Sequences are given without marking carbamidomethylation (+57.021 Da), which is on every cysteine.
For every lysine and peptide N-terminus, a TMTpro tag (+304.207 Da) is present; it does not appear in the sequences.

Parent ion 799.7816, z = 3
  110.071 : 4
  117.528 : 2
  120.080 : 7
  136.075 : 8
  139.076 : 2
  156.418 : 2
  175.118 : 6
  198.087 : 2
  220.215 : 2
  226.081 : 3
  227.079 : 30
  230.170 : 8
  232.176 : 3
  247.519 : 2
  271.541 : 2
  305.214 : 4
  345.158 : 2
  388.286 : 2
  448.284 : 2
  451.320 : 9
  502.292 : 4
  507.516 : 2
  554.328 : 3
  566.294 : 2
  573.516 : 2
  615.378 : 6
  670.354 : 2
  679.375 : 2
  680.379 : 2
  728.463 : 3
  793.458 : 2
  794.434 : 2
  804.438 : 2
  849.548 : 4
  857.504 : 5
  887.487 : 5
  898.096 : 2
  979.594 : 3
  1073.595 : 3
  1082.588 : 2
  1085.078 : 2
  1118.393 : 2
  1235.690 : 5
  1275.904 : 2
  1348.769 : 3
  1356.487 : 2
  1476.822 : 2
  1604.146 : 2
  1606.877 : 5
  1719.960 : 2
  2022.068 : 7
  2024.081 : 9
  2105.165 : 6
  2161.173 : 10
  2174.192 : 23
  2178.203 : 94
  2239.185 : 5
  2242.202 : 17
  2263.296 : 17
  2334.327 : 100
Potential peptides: {"M[Oxidation]NLIEQIEQEEIKR": "fairly high, 90%"}
Share of listed intensity explained: 10%
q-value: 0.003
Measured neutral mass: 2396.323 Da
Order not shown by the fragments: M1-N2, I4-E5, E8-E10, E11-K13
Labelled peaks:
175.118 → y1
615.378 → b3-CH4SO
857.504 → b5-CH4SO
1235.690 → y7
502.292 → b2-CH4SO
849.548 → y4
305.214 → tag ion
728.463 → b4-CH4SO
1348.769 → y8
1476.822 → y9
794.434 → y10-H2O++
566.294 → b2
679.375 → b3

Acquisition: Digested with trypsin. The mass spectrometer used for acquisition was Orbitrap Exploris 480. Fragment m/z values are singly charged equivalents where a charge could be assigned, and as recorded otherwise.